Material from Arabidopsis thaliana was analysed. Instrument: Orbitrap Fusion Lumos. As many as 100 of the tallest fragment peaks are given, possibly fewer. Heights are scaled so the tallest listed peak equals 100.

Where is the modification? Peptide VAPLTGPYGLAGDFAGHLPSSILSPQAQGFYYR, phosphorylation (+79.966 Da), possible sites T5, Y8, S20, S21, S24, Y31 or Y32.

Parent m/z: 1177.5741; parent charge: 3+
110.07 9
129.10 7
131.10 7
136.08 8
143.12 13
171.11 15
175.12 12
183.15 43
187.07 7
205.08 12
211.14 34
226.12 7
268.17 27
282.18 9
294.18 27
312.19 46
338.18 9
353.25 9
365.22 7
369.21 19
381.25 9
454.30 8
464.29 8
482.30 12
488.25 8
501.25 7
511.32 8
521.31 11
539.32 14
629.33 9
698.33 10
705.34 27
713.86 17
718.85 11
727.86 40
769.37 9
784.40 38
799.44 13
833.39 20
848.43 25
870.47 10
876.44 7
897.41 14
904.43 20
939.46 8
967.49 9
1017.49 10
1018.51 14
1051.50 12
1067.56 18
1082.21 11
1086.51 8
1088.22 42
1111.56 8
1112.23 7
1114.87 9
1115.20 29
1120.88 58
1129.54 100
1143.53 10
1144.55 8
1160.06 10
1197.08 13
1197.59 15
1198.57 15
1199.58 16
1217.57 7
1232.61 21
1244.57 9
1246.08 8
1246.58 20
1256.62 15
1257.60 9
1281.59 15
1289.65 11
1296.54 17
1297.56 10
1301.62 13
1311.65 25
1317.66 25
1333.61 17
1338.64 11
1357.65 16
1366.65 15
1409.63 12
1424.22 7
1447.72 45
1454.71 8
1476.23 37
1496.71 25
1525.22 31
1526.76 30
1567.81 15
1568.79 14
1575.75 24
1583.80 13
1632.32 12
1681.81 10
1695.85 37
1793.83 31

site: S24 | peptide: VAPLTGPYGLAGDFAGHLPSSILS(ph)PQAQGFYYR. There is a fit between y10 at 1296.54 and y11 at 1409.63 and S24, and none between y10 at 1296.54 and y11 at 1409.63 and S21. On the basis of y10 at 1296.54 and y11 at 1409.63, the site that fits is S24, not S20. With the modification on S24 there is a fit to y6 at 833.39, y7 at 904.43 and y9 at 1129.54; with it on Y31 there is not.

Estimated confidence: near certain
Fragment ions: 175.12 [y1], 338.18 [y2], 501.25 [y3], 705.34 [y5], 833.39 [y6], 904.43 [y7], 1129.54 [y9], 1296.54 [y10], 1409.63 [y11], 1793.83 [y15], 897.41 [y15++], 1160.06 [y20++], 1217.57 [y21++], 1246.08 [y22++], 1281.59 [y23++], 1366.65 [y25++], 1496.71 [y27++], 1525.22 [y28++], 1575.75 [y29++], 1120.88 [y31+++], 1144.55 [y32+++], 171.11 [b2], 268.17 [b3], 381.25 [b4], 482.30 [b5], 539.32 [b6], 799.44 [b8], 1198.57 [y10-H3PO4], 1311.65 [y11-H3PO4], 1695.85 [y15-H3PO4], 848.43 [y15-H3PO4++], 1232.61 [y23-H3PO4++], 1317.66 [y25-H3PO4++], 1357.65 [y25-H2O++], 1447.72 [y27-H3PO4++], 1476.23 [y28-H3PO4++], 1526.76 [y29-H3PO4++], 464.29 [b5-H2O], 521.31 [b6-H2O], 143.12 [a2], 353.25 [a4], 454.30 [a5], 511.32 [a6], 183.15 [internal PL-CO], 211.14 [internal PL], 226.12 [internal PQ], 282.18 [internal APL], 294.18 [internal PLT-H2O], 312.19 [internal PLT], 369.21 [internal PLTG], 629.33 [internal PLTGPY], 110.07 [imm(H)], 136.08 [imm(Y)], 1199.58 [y10-H3PO4 13C], 1246.58 [y22++ 13C], 1297.56 [y10 13C]